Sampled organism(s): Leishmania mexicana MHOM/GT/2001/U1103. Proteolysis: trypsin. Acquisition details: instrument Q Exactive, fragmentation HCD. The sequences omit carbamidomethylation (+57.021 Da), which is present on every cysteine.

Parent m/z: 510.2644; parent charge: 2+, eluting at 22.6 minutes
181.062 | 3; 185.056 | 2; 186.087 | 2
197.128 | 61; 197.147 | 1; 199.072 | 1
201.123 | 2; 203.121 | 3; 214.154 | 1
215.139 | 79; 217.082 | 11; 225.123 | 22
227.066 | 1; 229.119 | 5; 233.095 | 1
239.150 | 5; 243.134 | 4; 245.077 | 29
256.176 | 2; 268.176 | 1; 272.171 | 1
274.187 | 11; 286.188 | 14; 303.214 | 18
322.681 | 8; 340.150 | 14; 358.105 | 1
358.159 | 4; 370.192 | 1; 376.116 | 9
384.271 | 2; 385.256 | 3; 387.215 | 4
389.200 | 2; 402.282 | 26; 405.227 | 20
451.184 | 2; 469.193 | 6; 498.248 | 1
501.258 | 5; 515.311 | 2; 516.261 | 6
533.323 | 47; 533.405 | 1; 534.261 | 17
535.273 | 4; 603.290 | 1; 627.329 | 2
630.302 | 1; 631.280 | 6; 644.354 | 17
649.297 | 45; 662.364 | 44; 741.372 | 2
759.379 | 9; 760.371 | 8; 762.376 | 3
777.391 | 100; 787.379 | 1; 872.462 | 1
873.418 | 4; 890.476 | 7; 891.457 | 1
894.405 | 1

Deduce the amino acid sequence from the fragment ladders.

Taking the precursor at m/z 510.2644 with its charge of 2+, we get a neutral mass of 1018.514 Da.

The y-ion series, read from the C-terminus, with a start of 19.018 (water plus a proton):
y2 303.214: +284.196 = a gap consistent with K + R
y3 402.282: +99.068 = V
y4 533.323: +131.041 = M
y5 662.364: +129.041 = E
y6 777.391: +115.027 = D
y7 890.476: +113.085 = L/I
The whole peptide (MH+) lies 129.05 above the last y ion, matching E

b ladder (N-terminus first), start = proton (1.007):
b2 243.134: +242.127 = a gap consistent with E + L/I, or K + N
b3 358.159: +115.025 = D
b? 873.418: +515.259 = an unassigned stretch
What is left from the last b ion to MH+ less water: 128.09 = K

Joining the ladders at b 873.418 and y 303.214: 156.10 = R

It matches ELDEMVRK, which is 1018.512 Da by calculation. Caveat: nothing in these steps tells L from I.

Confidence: 0.99
Ions assigned: 777.391 y6, 215.139 a2, 533.323 y4, 662.364 y5, 245.077 int DE, 402.282 y3, 225.123 b2-H2O, 303.214 y2, 644.354 y5-H2O, 286.188 y2-NH3, 340.150 b3-H2O, 217.082 int DE-CO, 759.379 y6-H2O, 376.116 int DEM, 322.681 y5-H2O++, 760.371 y6-NH3, 890.476 y7, 516.261 int EMVR, 469.193 b4-H2O, 229.119 int LD, 501.258 precursor-H2O++, 873.418 b7, 358.159 b3, 387.215 int MVR, 243.134 b2, 385.256 y3-NH3, 389.200 y6++, 256.176 int VR, 515.311 y4-H2O, 384.271 y3-H2O, 201.123 int LD-CO, 227.066 int DE-H2O, 358.105 int DEM-H2O, 872.462 y7-H2O